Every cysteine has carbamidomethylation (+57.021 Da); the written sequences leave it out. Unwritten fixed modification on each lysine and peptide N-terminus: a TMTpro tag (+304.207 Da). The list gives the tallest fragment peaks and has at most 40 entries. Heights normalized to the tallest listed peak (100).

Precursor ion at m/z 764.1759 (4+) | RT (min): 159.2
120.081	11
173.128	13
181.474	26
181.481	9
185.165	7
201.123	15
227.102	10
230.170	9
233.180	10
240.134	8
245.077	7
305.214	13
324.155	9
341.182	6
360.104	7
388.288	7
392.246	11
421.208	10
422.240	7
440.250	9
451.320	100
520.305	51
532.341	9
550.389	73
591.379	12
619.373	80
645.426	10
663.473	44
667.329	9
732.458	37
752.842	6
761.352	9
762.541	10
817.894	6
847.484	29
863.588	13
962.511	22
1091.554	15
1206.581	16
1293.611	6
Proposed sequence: SQVLDDEDSNNITVGSLVTVLVK (prob. 99%)
Chemical formula: C120[13C]14H227N29[15N]4O46
Monoisotopic mass: 3052.6789 Da
Explained intensity: 75%
Neutral mass: 3052.674 Da
Peak assignments: int(TV-CO) at 173.128, int(TV) at 201.123, int(DE) at 245.077, cleaved tag at 305.214, int(DDE) at 360.104, b1 at 392.246, y1 at 451.320, b2 at 520.305, y2 at 550.389, a3 at 591.379, b3 at 619.373, y3 at 663.473, b4 at 732.458, y4 at 762.541, b5 at 847.484, y5 at 863.588, b6 at 962.511, b7 at 1091.554, b8 at 1206.581, b9 at 1293.611

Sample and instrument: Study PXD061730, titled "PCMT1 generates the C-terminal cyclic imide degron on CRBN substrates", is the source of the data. The study's record names Homo sapiens and Mus musculus. Digested with trypsin. The mass spectrometer used was Orbitrap Eclipse, with HCD as the fragmentation method.